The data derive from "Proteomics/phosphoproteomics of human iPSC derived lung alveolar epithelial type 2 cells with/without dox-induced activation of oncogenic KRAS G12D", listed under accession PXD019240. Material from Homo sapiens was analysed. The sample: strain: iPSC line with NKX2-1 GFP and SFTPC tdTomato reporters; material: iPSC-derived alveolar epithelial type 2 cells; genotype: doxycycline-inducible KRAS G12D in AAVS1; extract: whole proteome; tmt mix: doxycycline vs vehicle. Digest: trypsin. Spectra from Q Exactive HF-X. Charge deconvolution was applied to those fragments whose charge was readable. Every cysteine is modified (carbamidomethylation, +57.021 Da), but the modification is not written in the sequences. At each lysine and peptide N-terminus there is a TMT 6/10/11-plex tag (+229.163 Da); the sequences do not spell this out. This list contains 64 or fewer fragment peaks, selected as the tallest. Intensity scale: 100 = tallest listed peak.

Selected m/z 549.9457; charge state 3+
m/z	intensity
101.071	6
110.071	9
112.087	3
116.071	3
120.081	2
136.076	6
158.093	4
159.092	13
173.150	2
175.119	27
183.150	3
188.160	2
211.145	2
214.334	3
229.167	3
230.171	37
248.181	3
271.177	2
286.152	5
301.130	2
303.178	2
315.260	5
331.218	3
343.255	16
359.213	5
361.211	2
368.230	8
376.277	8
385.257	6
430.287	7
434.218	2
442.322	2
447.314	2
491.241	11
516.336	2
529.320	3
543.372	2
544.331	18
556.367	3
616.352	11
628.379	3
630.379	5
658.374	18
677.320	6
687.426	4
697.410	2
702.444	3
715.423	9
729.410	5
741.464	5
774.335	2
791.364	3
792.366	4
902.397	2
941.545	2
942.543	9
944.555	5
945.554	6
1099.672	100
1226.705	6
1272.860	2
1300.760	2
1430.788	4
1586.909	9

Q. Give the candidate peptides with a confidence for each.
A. LSNNAQNWGMQR - 99%

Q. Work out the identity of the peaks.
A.
175.119,y1
303.178,y2
434.218,y3
491.241,y4
677.320,y5
791.364,y6
343.255,b1
430.287,b2
544.331,b3
658.374,b4
729.410,b5
158.093,y1-NH3
286.152,y2-NH3
774.335,y6-NH3
902.397,y7-NH3
315.260,a1
516.336,a3
630.379,a4
101.071,immonium Q
112.087,immonium R-NH3
159.092,immonium W
230.171,intact tag

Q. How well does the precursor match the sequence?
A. Calculation gives m/z 549.9456, hence an error of +0.2 ppm.

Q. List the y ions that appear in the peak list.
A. y1, y2, y3, y4, y5 and y6.